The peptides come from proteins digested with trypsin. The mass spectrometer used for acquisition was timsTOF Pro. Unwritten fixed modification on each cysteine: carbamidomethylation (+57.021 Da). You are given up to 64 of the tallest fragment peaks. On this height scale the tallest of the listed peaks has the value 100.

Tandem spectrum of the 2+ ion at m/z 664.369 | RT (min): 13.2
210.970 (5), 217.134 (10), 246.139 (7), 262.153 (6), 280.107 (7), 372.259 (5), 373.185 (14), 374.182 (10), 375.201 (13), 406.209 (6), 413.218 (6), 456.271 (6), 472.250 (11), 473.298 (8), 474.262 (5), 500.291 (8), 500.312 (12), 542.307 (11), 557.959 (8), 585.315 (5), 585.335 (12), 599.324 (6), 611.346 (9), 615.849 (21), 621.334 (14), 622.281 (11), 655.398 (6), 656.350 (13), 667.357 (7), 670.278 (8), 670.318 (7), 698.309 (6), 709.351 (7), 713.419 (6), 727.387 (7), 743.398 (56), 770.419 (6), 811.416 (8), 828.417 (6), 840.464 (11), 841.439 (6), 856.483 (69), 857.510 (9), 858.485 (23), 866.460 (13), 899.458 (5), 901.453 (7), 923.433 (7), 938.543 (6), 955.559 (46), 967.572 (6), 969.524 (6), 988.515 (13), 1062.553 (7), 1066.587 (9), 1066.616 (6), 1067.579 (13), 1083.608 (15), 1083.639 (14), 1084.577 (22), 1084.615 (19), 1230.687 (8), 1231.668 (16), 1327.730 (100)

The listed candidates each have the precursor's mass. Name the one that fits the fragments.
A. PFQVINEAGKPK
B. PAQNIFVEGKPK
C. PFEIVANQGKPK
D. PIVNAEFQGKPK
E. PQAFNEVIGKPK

The answer is A. Matched b and y ion counts: 15 for A, 6 for B, 7 for C, 5 for D and 5 for E.

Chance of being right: 0.99
Fragment assignments:
1327.730: parent
856.483: y8
743.398: y7
955.559: y9
1084.577: b10
615.849: y11^2
1084.615: y10+i
1083.608: y10
373.185: b3
375.201: FQV internal
585.335: b5
500.312: y5
542.307: y10^2
472.250: b4
217.134: a2
611.346: y6-18
1066.587: y10-17
1230.687: y11
938.543: y9-17
828.417: b7
372.259: y3
899.458: b8